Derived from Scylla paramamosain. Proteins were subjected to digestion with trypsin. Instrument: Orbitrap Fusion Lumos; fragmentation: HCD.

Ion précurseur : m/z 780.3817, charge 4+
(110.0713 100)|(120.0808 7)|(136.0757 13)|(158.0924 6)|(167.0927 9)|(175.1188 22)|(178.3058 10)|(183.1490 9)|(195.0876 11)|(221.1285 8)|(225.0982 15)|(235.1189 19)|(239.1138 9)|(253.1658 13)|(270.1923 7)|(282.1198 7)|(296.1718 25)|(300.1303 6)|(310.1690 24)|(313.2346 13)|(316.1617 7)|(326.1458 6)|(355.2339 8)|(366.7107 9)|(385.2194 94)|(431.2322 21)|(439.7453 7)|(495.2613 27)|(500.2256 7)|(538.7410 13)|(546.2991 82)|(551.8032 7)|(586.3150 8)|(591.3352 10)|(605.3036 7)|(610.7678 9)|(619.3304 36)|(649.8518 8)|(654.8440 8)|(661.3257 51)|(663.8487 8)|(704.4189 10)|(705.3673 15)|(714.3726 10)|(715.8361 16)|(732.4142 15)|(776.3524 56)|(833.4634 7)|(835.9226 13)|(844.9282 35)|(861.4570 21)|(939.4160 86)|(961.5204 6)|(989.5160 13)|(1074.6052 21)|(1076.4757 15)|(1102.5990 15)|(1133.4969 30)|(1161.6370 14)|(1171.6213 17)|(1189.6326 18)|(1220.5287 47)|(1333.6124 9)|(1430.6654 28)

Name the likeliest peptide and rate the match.
IRDPHLEQLSHTFNPLSGHYDDGGVSAR, near certain

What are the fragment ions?
y(1) at 175.12, y(6) at 546.30, y(7) at 661.33, y(8) at 776.35, y(9) at 939.42, y(10) at 1076.48, y(10)++ at 538.74, y(11) at 1133.50, y(12) at 1220.53, y(12)++ at 610.77, y(13) at 1333.61, y(14) at 1430.67, y(14)++ at 715.84, b(2) at 270.19, b(3) at 385.22, b(5) at 619.33, b(5)++ at 310.17, b(6) at 732.41, b(6)++ at 366.71, b(7) at 861.46, b(7)++ at 431.23, b(8) at 989.52, b(8)++ at 495.26, b(9) at 1102.60, b(9)++ at 551.80, b(10) at 1189.63, b(11)++ at 663.85, b(12)++ at 714.37, b(14)++ at 844.93, y(1)-NH3 at 158.09, y(3)-NH3 at 316.16, b(2)-NH3 at 253.17, b(10)-H2O at 1171.62, b(10)-H2O++ at 586.32, b(11)-H2O++ at 654.84, b(12)-H2O++ at 705.37, b(14)-H2O++ at 835.92, a(5) at 591.34, a(6) at 704.42, a(7) at 833.46, a(8) at 961.52, a(9) at 1074.61, a(10) at 1161.64, GH-CO internal at 167.09, GH internal at 195.09, SH internal at 225.10, PH internal at 235.12, HT internal at 239.11, SGH internal at 282.12, SHT internal at 326.15, HTFN internal at 500.23, PHLEQ internal at 605.30, Imm-H at 110.07, Imm-F at 120.08, Imm-Y at 136.08